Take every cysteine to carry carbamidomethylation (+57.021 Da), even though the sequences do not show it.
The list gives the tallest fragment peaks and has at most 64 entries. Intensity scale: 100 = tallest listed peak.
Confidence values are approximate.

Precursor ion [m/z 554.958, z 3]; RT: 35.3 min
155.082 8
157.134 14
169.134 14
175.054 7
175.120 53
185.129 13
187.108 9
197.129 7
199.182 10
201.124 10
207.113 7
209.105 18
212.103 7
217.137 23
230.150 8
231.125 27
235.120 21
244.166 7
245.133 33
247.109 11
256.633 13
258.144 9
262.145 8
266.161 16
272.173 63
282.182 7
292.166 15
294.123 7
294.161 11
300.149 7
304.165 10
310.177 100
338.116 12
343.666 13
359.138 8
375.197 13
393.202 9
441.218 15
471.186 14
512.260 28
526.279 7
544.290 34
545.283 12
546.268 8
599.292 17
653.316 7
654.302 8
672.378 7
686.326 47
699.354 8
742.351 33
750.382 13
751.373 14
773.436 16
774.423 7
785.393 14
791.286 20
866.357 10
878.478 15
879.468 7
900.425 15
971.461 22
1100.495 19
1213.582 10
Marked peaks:
175.120	y(1) +R
304.165	y(2) +E
375.197	y(3) +A
512.260	y(4) +H
256.633	y(4)^2
599.292	y(5) +S
300.149	y(5)^2
686.326	y(6) +S
343.666	y(6)^2
785.393	y(7) +V
393.202	y(7)^2
900.425	y(8) +D
971.461	y(9) +A
1100.495	y(10) +E
1213.582	y(11) +L
699.354	y(13)^2 +AL
266.161	b(2) +KH
282.182	b(5)^2 +ALL
878.478	b(8) +EAD
Candidate peptides:
* KHALLEADVSSHAER: almost certain
Elemental formula: C70H115N23O24
Share of listed intensity explained: 32%
Backbone bonds with an ion: 12 of 14
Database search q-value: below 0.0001
Order not fixed by the main ion series: K1-H2, A3-L4

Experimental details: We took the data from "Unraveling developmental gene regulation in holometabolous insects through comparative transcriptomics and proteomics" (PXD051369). The sample derives from Bombyx mori. Conditions of this sample: material: whole animal; time: pupa, day 3 post-pupation; stage: pupa. Enzyme used for proteolysis: trypsin. Peptides were fragmented with HCD and the spectra were recorded on Orbitrap Exploris 480.